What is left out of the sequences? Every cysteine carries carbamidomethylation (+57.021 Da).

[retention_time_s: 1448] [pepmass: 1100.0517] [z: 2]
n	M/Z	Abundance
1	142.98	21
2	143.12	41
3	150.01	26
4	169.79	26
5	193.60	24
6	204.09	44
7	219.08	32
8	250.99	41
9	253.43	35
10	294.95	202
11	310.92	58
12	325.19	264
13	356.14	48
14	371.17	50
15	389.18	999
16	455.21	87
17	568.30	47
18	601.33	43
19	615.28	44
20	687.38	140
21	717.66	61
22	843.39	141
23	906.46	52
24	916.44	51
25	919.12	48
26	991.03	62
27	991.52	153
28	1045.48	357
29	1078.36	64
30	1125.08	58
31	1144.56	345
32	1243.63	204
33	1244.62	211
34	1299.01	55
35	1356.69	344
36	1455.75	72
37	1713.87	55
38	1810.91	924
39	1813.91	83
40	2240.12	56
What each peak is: 687.38: y6; 916.44: y8 +ND; 1045.48: y9 +E; 1144.56: y10 +V; 1243.63: y11 +V; 1356.69: y12 +L; 1713.87: y15 +EEV; 1810.91: y16 +P; 389.18: b3 +(+42.01)-M(+15.99)AK; 615.28: b5 +PE; 843.39: b7 +EV; 325.19: b3-CH4SO; 371.17: b3-H2O; 356.14: internal-PEE; 455.21: internal-PEEV; 568.30: internal-PEEVL
Peptide candidates:
1. (+42.01)-M(+15.99)AKPEEVLVVENDQGEVVR: 99%
PTMs: acetylation on the N-terminus and oxidation on M1
Elemental formula: C93H155N25O34S
Source protein: Exportin-1 (XPO1, O14980)
Position in protein: 424-442
Observed mass: 2198.089 Da
Residues the ladder does not order: M1-K3, E6-V7, N12-D13, Q14-R19

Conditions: This sample is of Homo sapiens origin. Conditions of this sample: run type: fraction series; strain: Jurkat; material: cell lysate; extract: ubiquitinated peptides (COFRADIC enrichment); method: Q Exactive. The protein sample was treated with trypsin for digestion. Fragmentation: HCD.